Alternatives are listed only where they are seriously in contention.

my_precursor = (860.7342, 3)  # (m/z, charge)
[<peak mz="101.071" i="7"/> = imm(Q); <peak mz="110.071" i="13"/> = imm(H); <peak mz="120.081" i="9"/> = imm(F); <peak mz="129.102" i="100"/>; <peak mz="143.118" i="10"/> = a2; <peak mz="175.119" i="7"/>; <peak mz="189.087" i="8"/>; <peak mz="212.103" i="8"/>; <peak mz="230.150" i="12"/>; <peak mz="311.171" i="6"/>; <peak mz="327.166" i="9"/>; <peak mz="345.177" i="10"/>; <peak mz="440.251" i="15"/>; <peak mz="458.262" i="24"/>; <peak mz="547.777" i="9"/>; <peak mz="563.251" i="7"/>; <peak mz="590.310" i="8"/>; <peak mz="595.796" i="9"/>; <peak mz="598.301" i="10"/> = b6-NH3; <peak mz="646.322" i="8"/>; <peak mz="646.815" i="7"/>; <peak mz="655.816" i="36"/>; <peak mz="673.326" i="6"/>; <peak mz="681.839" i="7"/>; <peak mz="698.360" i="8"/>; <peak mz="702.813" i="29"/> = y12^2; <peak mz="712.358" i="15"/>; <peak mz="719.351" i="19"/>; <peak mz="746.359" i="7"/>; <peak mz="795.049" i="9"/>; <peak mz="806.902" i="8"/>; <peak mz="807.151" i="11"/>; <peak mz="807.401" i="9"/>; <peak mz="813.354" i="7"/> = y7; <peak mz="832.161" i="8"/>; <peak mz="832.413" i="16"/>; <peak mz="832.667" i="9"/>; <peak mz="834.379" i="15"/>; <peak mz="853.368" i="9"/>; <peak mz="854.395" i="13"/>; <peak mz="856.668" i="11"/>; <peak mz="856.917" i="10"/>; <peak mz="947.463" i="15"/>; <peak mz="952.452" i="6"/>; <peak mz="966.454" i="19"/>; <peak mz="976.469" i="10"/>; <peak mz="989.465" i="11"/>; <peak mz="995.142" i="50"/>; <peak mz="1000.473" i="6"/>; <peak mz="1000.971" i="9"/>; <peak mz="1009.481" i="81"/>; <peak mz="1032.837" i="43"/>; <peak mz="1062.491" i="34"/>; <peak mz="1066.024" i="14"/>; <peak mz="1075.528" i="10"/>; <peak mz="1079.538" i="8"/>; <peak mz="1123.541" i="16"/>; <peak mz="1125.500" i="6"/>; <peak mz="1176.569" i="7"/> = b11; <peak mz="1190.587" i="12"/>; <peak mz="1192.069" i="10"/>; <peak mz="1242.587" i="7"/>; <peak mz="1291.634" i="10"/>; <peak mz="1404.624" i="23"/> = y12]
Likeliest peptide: AVQKMGEDFGIPDEHIRFDDFGG (weak)
Observed mass: 2579.181 Da
Probably co-isolated: DTKLGAEELTHDIPNVSEEATKDLDENGMIR (4+), giving y1 175.119, b3 345.177, b4 458.262, y5 590.310, y6 719.351, y7 834.379, y8 947.463, y9 1062.491, y10 1190.587, y11 1291.634

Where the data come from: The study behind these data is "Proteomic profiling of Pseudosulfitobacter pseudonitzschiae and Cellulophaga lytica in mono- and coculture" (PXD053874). The study's record names Cellulophaga lytica and Pseudosulfitobacter pseudonitzschiae. Recorded for this sample: material: cells from agar colonies; medium: RMAR agar (1.2% agar). Digested with trypsin. Precursors were fragmented using HCD; instrument: Orbitrap Exploris 480.